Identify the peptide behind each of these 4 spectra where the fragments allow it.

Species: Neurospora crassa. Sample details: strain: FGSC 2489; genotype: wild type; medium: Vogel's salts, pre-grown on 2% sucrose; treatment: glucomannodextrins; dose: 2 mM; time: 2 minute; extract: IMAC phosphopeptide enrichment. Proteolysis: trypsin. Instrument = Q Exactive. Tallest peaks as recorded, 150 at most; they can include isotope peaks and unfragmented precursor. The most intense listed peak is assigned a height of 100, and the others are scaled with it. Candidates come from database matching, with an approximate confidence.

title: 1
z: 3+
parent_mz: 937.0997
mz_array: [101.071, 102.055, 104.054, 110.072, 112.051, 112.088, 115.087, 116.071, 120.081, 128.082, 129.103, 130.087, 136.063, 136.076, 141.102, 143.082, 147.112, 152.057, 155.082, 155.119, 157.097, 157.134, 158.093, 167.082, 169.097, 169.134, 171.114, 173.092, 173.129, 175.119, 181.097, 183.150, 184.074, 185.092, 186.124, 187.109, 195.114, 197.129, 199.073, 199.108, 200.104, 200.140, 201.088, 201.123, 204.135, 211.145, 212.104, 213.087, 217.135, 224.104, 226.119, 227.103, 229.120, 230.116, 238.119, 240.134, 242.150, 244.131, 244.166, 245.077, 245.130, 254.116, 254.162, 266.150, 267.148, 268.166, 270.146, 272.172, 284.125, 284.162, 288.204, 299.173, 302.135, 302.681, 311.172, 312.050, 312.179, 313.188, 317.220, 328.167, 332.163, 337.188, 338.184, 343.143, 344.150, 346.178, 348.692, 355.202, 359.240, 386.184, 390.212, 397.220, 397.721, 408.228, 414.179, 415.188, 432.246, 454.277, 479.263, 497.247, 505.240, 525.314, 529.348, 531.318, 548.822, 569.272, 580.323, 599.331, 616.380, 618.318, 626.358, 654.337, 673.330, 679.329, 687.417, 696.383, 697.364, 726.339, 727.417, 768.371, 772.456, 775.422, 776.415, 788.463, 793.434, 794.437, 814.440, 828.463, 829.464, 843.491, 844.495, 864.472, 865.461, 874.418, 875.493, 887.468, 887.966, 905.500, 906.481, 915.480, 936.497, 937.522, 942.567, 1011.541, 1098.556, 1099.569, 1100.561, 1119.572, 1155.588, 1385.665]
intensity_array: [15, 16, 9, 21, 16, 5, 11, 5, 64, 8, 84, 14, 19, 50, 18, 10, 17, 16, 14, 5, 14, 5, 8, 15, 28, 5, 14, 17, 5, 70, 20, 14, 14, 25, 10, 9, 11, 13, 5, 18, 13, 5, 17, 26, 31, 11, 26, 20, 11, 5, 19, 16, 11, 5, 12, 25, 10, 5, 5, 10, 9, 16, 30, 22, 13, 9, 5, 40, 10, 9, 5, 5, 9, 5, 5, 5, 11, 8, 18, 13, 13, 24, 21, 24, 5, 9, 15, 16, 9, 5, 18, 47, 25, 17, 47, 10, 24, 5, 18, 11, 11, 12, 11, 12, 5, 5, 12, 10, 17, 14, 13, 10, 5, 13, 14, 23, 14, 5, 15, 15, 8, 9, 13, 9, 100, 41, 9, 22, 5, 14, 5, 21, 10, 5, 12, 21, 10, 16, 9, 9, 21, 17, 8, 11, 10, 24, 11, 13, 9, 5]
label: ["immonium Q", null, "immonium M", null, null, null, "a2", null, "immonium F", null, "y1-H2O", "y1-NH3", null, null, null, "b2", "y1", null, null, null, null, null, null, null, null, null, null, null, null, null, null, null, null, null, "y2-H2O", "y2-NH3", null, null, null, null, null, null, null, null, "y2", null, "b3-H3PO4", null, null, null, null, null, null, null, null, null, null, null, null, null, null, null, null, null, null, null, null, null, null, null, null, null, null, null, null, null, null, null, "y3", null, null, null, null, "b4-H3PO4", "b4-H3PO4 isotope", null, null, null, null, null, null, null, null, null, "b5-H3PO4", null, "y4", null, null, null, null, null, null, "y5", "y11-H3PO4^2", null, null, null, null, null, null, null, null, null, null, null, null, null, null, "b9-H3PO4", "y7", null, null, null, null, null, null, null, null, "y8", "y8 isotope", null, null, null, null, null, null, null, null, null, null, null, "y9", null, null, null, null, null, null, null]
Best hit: AAS[+79.9663]MAPSVAPTFSTTDT[+79.9663]AVAQIVDIGK
Estimated confidence: long shot
Other candidates: AAS[+79.9663]MAPSVAPTFS[+79.9663]TTDTAVAQIVDIGK (long shot); AAS[+79.9663]MAPSVAPTFSTT[+79.9663]DTAVAQIVDIGK (long shot); AAS[+79.9663]MAPSVAPTFST[+79.9663]TDTAVAQIVDIGK (long shot)

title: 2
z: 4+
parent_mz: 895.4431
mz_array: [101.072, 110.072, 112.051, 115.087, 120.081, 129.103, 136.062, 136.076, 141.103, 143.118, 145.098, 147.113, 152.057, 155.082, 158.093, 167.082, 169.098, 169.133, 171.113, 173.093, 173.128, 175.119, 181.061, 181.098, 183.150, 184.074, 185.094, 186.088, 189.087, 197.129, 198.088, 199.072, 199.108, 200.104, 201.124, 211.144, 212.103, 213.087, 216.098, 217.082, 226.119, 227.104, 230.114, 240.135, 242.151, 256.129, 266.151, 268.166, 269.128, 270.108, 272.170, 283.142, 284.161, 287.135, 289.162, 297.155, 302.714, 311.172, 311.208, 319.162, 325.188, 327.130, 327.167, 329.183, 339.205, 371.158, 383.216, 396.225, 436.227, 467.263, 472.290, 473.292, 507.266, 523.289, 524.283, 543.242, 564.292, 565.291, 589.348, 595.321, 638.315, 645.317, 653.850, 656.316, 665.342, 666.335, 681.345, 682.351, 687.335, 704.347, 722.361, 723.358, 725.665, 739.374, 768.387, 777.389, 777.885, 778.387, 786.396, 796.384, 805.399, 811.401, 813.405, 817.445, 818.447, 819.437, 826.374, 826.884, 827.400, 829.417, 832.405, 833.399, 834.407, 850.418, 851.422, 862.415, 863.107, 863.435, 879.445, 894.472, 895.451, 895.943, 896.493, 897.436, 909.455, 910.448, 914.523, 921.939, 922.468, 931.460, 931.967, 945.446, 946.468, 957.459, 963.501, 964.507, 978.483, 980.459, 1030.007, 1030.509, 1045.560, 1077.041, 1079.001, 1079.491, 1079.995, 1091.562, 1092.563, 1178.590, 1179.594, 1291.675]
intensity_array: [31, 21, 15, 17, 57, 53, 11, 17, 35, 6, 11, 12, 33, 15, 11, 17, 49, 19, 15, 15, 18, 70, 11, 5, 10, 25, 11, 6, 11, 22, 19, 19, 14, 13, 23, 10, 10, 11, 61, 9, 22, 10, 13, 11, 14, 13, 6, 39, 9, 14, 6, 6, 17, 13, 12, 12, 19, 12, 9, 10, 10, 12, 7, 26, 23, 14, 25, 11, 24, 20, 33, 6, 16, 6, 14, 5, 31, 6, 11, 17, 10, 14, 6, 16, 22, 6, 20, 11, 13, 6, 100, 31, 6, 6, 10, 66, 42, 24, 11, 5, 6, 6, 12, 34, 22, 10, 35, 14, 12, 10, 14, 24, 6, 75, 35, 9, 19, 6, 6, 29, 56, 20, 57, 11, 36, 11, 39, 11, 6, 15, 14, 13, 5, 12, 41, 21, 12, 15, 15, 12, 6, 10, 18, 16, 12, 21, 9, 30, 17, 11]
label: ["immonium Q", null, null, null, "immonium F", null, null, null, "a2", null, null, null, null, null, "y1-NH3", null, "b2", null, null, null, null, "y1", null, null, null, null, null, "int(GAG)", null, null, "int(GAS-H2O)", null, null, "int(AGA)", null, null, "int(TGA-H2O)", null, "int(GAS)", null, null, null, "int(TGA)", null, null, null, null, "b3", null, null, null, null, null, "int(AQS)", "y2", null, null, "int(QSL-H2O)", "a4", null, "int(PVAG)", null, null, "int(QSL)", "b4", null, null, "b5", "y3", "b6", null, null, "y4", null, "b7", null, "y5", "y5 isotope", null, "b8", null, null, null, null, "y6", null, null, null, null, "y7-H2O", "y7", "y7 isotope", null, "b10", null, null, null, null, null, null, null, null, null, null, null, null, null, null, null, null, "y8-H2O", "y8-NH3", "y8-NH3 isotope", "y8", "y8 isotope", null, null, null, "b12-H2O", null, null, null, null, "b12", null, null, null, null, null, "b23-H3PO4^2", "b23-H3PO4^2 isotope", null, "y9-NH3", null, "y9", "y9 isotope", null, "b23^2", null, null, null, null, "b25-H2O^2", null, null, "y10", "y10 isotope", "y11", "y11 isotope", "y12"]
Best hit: APVAGAGASGASDGT[+79.9663]PRLSGGAAQSLLSQLQGTGAFNR
Estimated confidence: toss-up
Other candidates: APVAGAGASGASDGTPRLS[+79.9663]GGAAQSLLSQLQGTGAFNR (long shot); APVAGAGASGAS[+79.9663]DGTPRLSGGAAQSLLSQLQGTGAFNR (long shot); APVAGAGAS[+79.9663]GASDGTPRLSGGAAQSLLSQLQGTGAFNR (long shot)

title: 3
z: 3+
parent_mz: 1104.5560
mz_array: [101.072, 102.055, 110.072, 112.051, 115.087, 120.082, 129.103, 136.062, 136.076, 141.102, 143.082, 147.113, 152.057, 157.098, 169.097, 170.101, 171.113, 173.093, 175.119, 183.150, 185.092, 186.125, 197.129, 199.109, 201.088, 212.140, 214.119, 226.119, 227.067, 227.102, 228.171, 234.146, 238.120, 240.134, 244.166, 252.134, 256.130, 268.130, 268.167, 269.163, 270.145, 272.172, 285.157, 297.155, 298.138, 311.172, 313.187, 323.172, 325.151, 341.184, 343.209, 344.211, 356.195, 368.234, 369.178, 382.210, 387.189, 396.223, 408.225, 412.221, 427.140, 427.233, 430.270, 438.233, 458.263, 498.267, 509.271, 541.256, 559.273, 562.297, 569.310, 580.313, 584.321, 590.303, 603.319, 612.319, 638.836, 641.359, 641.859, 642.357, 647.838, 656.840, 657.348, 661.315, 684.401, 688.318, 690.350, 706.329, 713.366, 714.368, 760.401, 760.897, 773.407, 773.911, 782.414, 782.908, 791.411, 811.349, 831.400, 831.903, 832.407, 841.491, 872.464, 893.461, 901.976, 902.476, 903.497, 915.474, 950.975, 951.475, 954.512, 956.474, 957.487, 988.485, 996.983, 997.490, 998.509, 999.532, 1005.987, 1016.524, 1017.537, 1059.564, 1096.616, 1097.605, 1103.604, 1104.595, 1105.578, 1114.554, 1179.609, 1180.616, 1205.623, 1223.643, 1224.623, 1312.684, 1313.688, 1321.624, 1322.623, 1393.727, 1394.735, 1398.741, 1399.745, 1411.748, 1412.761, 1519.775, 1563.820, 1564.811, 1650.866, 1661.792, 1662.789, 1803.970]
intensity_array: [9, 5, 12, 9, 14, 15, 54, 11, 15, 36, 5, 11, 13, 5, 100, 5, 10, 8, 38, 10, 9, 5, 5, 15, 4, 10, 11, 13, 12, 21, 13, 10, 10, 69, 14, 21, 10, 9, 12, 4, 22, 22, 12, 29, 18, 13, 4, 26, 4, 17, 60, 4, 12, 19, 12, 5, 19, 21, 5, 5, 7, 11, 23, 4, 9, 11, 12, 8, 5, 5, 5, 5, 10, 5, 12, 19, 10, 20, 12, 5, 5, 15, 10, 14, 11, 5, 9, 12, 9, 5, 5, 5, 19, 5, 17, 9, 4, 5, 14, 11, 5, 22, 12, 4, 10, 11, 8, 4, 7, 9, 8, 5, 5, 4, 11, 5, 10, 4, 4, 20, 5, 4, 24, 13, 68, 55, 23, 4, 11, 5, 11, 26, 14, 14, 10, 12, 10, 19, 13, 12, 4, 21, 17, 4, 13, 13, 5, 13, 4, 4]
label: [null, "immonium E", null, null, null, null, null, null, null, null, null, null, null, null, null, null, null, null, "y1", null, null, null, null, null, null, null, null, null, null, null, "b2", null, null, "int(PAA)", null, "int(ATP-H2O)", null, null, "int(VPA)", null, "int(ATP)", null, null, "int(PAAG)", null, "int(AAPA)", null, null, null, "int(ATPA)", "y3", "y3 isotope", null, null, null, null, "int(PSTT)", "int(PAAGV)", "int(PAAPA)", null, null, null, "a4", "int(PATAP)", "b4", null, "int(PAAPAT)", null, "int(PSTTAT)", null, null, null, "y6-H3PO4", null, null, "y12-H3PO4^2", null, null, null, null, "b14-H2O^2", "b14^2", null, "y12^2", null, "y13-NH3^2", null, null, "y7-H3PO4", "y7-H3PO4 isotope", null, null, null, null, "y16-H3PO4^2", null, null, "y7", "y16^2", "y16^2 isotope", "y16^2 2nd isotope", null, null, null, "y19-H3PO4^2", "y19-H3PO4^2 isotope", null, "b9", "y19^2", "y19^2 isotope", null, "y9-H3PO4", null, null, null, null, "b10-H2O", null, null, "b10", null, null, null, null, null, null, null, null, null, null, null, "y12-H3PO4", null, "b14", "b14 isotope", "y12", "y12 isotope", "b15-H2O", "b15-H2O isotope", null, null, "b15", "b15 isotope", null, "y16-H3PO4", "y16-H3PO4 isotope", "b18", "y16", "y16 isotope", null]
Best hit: VKTEPSTTATPAAGVPAAPATAPAVKDEATS[+79.9663]PAR
Estimated confidence: very likely
Other candidates: VKTEPSTTATPAAGVPAAPATAPAVKDEAT[+79.9663]SPAR (long shot)
Elemental formula: C139H232N39O52P
Monoisotopic mass: 3310.6446 Da
Cleavages seen: 11 of 33

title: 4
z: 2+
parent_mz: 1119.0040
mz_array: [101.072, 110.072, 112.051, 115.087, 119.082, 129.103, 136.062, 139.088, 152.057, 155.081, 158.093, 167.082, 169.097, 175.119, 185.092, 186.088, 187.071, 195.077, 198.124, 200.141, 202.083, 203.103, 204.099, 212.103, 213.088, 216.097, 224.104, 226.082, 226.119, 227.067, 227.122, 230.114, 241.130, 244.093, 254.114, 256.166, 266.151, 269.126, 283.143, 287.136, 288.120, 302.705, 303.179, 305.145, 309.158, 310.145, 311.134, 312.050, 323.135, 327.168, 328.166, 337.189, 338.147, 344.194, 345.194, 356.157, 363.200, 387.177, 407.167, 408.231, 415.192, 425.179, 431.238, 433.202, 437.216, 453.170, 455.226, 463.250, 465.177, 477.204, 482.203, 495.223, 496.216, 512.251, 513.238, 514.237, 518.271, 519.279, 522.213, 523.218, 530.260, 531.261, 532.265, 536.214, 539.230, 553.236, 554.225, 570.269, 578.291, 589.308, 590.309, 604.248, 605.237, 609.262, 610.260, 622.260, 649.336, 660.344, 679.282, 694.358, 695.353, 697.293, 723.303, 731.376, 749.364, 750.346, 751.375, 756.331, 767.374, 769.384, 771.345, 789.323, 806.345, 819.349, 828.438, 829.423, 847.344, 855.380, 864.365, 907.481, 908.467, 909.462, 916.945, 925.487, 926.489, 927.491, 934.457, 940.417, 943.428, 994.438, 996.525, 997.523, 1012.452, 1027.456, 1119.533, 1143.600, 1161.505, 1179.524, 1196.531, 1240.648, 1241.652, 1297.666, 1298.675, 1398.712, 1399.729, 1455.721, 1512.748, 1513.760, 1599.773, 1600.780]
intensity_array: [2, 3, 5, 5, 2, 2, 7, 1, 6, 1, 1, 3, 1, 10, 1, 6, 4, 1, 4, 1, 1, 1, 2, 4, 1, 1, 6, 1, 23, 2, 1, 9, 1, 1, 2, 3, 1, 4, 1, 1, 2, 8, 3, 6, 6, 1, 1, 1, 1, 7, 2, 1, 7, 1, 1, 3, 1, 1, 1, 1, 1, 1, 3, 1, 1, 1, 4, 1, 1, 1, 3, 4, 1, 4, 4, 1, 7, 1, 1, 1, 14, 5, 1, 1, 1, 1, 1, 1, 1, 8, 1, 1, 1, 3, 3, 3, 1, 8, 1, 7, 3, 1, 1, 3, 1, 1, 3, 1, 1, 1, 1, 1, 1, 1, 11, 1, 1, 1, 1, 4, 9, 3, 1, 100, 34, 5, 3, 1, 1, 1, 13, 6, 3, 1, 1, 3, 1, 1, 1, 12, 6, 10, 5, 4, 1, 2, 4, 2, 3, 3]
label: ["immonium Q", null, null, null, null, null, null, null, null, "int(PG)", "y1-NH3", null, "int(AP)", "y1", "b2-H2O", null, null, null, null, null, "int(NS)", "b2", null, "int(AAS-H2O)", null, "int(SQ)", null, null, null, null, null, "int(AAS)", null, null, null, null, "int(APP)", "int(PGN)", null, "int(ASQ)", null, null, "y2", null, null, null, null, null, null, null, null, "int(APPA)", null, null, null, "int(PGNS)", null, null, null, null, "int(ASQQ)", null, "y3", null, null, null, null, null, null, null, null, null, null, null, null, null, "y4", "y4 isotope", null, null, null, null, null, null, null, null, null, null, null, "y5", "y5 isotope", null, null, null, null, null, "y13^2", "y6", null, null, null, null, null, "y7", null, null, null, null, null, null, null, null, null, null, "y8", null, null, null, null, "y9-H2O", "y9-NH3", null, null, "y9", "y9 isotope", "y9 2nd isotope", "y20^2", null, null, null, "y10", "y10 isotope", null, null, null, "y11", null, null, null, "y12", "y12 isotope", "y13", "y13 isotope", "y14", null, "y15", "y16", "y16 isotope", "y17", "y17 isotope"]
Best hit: TTS[+79.9663]PGNSGGTGPFAPPAAASQQR
Estimated confidence: likely
Other candidates: TT[+79.9663]SPGNSGGTGPFAPPAAASQQR (long shot); T[+79.9663]TSPGNSGGTGPFAPPAAASQQR (long shot)